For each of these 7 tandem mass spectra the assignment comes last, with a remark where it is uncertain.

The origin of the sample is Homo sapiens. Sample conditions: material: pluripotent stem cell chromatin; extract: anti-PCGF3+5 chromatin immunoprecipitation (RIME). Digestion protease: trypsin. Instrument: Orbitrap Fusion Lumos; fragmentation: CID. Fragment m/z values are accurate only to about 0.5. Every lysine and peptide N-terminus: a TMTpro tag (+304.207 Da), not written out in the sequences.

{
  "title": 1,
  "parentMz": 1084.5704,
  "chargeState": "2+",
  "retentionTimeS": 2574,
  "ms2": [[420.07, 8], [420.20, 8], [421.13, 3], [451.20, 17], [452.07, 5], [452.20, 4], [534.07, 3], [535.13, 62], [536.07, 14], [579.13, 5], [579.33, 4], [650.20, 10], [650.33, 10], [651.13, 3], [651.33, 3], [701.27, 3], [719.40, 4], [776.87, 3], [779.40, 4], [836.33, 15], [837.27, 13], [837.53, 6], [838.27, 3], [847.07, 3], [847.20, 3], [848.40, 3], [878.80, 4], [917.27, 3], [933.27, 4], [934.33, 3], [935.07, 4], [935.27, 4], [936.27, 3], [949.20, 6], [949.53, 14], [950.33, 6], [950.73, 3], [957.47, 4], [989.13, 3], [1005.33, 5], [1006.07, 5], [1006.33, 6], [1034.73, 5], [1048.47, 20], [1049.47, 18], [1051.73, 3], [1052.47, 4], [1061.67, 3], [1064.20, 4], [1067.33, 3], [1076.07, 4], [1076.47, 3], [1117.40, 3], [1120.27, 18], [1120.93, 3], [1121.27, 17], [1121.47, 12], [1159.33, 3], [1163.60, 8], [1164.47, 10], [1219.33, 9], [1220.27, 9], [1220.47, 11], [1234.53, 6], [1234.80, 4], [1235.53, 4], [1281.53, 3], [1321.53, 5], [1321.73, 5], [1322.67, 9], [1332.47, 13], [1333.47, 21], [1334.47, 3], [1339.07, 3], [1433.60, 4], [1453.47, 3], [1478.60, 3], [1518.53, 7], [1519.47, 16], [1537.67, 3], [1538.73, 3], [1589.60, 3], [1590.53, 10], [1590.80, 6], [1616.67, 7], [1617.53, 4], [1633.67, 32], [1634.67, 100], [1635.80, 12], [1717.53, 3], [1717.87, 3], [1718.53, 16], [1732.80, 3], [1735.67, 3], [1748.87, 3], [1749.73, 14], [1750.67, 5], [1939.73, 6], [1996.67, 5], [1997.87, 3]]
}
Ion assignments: 451.20 (y1), 579.13 (y2), 650.33 (y3), 779.40 (y4), 836.33 (y5), 949.53 (y6), 1048.47 (y7), 1163.60 (y8), 1234.53 (y9), 1321.53 (y10), 1633.67 (y13), 1748.87 (y14), 420.20 (b1), 535.13 (b2), 719.40 (b4), 847.20 (b5), 1005.33 (b7), 1120.27 (b8), 1219.33 (b9), 1332.47 (b10), 1518.53 (b12), 1589.60 (b13), 1717.53 (b14), 1616.67 (y13-NH3), 701.27 (b4-H2O), 917.27 (b6-NH3), 421.13 (b1 isotope), 452.07 (y1 isotope), 536.07 (b2 isotope), 950.33 (y6 isotope), 1617.53 (y13-NH3 isotope)
Best hit: DDPSQSAN[Deamidated]VLGEAQK (99%)
Monoisotopic mass: 2167.1254 Da
Protein's organism: Staphylococcus aureus

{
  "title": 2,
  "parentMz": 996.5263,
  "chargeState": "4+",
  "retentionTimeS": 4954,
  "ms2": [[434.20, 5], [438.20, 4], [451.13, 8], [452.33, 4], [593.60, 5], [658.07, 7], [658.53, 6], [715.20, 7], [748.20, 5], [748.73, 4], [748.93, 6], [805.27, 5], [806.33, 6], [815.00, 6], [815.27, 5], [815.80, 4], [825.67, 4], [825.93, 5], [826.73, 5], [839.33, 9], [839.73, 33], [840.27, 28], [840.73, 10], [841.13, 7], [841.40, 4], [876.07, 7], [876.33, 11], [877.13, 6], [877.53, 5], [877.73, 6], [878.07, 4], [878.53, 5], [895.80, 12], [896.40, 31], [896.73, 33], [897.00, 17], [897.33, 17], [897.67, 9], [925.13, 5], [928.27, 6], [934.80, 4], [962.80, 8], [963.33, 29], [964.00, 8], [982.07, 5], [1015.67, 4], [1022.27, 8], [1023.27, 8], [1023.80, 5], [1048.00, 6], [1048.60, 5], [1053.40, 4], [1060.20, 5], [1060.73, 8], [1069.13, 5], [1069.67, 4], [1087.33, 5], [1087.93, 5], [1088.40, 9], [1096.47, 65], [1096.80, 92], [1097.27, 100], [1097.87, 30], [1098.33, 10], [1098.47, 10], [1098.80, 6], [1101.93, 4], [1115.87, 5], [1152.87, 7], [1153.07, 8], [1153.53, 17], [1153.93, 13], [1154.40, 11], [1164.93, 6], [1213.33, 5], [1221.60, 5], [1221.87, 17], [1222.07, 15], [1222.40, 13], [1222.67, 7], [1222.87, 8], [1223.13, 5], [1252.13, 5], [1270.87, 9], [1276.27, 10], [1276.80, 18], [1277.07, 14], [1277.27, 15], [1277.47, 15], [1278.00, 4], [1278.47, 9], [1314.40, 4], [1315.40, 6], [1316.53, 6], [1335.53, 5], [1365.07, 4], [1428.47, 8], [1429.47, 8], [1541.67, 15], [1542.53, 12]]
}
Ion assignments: 451.13 (y1), 1048.00 (y15++), 1153.53 (y17++), 1221.87 (y18++), 805.27 (b4), 876.33 (b5), 1315.40 (b8), 1428.47 (b9), 1541.67 (b10), 839.73 (b11++), 896.73 (b12++), 963.33 (b21+++), 1096.47 (y7 or y16++), 1316.53 (b8 isotope), 1429.47 (b9 isotope), 1542.53 (b10 isotope)
Best hit: EQQN[Deamidated]AFYEILHLPNLNEEQRN[Deamidated]GFIQSLK (35%); else EQQ[Deamidated]NAFYEILHLPNLNEEQRN[Deamidated]GFIQSLK (15%); else EQ[Deamidated]QNAFYEILHLPNLNEEQRN[Deamidated]GFIQSLK (10%); else EQQN[Deamidated]AFYEILHLPNLN[Deamidated]EEQRNGFIQSLK (5%)

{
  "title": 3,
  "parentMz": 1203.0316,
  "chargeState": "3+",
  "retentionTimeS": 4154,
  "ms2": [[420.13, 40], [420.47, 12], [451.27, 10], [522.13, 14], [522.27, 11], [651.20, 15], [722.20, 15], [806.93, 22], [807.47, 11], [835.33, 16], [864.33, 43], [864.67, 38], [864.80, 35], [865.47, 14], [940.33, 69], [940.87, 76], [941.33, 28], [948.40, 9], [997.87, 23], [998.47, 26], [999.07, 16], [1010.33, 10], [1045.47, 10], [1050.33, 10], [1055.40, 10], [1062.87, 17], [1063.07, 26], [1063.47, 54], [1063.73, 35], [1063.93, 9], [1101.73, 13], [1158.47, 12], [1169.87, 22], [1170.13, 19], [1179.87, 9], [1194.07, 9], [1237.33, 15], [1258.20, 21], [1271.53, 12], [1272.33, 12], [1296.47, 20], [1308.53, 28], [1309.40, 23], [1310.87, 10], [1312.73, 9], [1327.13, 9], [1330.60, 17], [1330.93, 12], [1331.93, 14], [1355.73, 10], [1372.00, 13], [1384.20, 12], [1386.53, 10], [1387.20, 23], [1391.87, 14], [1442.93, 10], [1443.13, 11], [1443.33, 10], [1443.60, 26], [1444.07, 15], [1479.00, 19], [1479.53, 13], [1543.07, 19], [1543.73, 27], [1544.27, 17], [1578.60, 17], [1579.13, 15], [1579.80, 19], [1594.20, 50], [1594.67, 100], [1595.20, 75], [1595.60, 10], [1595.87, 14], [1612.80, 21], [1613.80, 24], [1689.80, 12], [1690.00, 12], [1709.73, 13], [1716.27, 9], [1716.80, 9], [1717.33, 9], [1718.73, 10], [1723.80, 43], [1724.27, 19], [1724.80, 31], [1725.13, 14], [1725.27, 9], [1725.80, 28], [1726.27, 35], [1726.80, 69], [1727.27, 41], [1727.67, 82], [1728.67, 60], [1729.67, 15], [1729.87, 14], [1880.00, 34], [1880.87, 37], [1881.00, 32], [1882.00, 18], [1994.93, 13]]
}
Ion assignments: 451.27 (y1), 522.13 (y2), 651.20 (y3), 722.20 (y4), 835.33 (y5), 948.40 (y6), 1880.00 (y12), 940.87 (y12++), 1994.93 (y13), 998.47 (y13++), 1055.40 (y14++), 1271.53 (y15++), 1372.00 (y17++), 1594.67 (y21++), 1063.47 (y21+++), 420.13 (b1), 1612.80 (b9), 806.93 (b9++), 1727.67 (b10), 864.33 (b10++), 1330.60 (b16++), 1387.20 (b17++), 1443.60 (b18++), 1479.00 (b19++), 1543.73 (b20++), 1579.13 (b21++), 1579.80 (y9-NH3), 1613.80 (b9 isotope), 1728.67 (b10 isotope), 1880.87 (y12 isotope)
Best hit: N[Deamidated]GFIQSLKDDPSVSKEILAEAK (85%); else NGFIQ[Deamidated]SLKDDPSVSKEILAEAK (5%)
Monoisotopic mass: 3606.0663 Da
Protein's organism: Staphylococcus aureus

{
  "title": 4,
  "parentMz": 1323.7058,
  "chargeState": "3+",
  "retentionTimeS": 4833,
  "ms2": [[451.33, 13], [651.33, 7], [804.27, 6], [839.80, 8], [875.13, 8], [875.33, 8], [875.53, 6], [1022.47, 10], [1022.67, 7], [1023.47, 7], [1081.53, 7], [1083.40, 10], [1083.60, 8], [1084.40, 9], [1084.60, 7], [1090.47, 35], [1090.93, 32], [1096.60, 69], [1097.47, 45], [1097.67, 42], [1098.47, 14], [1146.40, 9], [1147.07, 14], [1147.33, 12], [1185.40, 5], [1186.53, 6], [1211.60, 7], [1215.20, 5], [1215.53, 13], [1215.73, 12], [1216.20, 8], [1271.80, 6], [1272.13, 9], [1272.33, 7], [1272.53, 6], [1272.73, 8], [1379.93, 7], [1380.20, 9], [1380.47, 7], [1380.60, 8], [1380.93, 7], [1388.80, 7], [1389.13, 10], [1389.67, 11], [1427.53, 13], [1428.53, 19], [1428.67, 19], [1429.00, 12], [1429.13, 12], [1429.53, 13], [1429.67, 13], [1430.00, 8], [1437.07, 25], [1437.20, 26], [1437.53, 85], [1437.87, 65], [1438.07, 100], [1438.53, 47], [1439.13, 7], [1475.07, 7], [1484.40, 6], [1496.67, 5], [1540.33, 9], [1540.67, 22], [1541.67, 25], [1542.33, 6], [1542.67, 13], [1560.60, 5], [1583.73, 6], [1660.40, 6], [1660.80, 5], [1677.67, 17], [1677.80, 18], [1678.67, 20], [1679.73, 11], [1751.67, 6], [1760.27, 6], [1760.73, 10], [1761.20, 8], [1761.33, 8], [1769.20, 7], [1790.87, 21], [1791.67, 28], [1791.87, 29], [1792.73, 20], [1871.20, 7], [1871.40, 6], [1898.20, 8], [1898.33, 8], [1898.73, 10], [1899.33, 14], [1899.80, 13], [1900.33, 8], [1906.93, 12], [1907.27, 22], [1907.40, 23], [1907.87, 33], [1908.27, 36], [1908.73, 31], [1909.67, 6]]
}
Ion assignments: 451.33 (y1), 651.33 (y3), 1096.60 (y7), 1211.60 (y8), 1090.47 (y16++), 1147.07 (y17++), 1215.53 (y18++), 1272.13 (y19++), 804.27 (b4), 875.33 (b5), 1022.47 (b6), 1185.40 (b7), 1427.53 (b9), 1540.67 (b10), 1677.80 (b11), 1790.87 (b12), 1380.20 (b20++), 1437.53 (b21++), 1660.80 (b11-NH3), 1428.67 (b21-NH3++ or b21-H2O++), 1097.47 (y7 isotope), 1541.67 (b10 isotope), 1678.67 (b11 isotope), 1791.67 (b12 isotope)
Best hit: EQQNAFYEILHLPNLTEEQRN[Deamidated]GFIQSLK (85%)
Monoisotopic mass: 3968.0929 Da
Protein's organism: Staphylococcus aureus

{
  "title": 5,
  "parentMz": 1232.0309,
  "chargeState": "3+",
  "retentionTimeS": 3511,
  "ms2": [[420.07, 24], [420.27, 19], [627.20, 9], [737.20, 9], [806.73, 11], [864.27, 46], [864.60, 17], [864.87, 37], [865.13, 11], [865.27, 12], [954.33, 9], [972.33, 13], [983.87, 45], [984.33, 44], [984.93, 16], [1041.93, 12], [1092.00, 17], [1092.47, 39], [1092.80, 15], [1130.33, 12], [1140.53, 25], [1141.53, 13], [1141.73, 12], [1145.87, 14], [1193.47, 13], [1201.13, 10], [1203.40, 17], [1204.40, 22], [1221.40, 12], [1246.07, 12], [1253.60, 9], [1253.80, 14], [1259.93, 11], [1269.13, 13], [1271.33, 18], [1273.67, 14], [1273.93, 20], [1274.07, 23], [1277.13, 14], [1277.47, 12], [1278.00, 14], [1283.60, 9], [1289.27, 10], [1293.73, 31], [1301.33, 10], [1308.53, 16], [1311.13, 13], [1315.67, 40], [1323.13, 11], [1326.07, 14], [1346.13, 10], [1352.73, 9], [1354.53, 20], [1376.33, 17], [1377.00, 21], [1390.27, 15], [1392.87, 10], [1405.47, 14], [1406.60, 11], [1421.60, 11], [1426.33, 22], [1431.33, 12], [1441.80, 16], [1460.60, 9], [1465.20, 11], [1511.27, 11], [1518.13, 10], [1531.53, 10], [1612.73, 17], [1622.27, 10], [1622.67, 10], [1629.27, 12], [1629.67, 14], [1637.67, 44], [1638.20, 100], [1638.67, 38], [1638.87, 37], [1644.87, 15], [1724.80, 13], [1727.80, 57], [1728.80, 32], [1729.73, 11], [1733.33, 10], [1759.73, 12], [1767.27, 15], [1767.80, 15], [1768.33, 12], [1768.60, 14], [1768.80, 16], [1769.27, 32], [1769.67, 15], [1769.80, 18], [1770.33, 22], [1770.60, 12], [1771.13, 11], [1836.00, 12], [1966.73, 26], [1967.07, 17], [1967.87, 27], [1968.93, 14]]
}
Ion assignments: 954.33 (y3), 1140.53 (y5), 1253.80 (y6), 1352.73 (y7), 1967.07 (y13), 983.87 (y13++), 1041.93 (y14++), 1315.67 (y16++), 1638.20 (y22++), 1092.47 (y22+++), 420.07 (b1), 737.20 (b4), 1612.73 (b9), 806.73 (b9++), 1727.80 (b10), 864.27 (b10++), 1221.40 (b17++), 1277.47 (b18++), 1622.27 (b22++), 1141.53 (y5 isotope), 1728.80 (b10 isotope)
Best hit: N[Deamidated]GFIQSLKDDPSQSTNVLGEAKK (95%)
Monoisotopic mass: 3693.0731 Da
Protein's organism: Staphylococcus aureus

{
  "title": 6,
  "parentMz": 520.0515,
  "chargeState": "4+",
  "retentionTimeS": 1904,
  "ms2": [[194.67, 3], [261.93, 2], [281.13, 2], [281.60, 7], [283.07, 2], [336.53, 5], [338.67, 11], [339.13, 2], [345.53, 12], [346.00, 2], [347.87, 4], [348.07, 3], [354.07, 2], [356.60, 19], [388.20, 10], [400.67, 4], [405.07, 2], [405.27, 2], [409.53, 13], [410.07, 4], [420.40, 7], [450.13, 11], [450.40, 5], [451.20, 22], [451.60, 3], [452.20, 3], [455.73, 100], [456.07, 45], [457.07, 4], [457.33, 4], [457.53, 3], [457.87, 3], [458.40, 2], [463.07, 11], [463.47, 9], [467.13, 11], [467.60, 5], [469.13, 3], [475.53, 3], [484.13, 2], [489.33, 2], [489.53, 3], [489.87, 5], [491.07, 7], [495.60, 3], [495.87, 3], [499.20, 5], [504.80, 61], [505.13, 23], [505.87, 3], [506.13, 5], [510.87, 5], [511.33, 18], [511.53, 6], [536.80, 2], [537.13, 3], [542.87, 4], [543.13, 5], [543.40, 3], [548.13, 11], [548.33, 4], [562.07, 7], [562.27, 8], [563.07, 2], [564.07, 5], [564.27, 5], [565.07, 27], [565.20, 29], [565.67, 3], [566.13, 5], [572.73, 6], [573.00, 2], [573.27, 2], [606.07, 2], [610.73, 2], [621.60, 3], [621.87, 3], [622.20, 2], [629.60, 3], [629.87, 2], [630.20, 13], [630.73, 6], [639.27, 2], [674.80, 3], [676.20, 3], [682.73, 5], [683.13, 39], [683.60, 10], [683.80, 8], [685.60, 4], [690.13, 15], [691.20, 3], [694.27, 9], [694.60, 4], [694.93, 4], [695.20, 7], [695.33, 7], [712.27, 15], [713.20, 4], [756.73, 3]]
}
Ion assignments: 451.20 (y1), 565.20 (y2), 712.27 (y3), 356.60 (y3++), 630.20 (y5++), 463.47 (y6+++), 491.07 (b2), 690.13 (b4), 409.53 (b5++), 467.13 (b6++), 683.13 (b7++), 548.13 (y2-NH3), 463.07 (a2), 694.27 (y6++ or y3-H2O), 691.20 (b4 isotope), 713.20 (y3 isotope)
Best hit: ADAQQN[Deamidated]KFNK (65%); else ADAQQ[Deamidated]NKFNK (30%); else ADAQ[Deamidated]QNKFNK (5%)
Protein's organism: Staphylococcus aureus

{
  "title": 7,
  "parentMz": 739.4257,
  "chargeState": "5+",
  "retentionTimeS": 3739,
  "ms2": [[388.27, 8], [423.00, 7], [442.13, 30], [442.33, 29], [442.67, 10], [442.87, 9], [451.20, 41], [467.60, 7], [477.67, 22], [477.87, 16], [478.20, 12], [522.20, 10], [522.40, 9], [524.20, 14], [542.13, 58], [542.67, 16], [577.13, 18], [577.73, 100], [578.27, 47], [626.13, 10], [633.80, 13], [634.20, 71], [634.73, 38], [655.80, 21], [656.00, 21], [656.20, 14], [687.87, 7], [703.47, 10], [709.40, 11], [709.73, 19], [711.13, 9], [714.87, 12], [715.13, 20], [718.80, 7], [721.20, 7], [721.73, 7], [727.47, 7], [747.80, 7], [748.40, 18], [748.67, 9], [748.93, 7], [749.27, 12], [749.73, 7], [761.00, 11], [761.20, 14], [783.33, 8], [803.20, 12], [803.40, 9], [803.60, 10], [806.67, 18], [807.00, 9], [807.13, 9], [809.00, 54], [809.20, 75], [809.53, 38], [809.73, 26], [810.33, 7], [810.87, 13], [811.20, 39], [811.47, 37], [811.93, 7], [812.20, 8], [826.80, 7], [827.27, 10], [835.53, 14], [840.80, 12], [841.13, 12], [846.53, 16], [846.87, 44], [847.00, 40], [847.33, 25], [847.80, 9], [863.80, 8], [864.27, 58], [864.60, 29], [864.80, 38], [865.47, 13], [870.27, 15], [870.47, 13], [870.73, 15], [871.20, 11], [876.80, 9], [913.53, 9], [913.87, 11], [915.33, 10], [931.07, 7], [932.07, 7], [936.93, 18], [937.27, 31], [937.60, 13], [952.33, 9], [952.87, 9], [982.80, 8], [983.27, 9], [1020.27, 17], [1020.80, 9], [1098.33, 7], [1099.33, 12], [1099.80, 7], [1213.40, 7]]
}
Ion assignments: 451.20 (y1), 634.73 (y6++), 983.27 (y13++), 1098.33 (y15++), 807.13 (b9++), 864.80 (b10++), 1020.80 (b13++), 1099.80 (b15++), 1213.40 (b17++)
Best hit: N[Deamidated]GFIQSLKDDPSQSANLLAEAKK picked at isotope +1 (80%)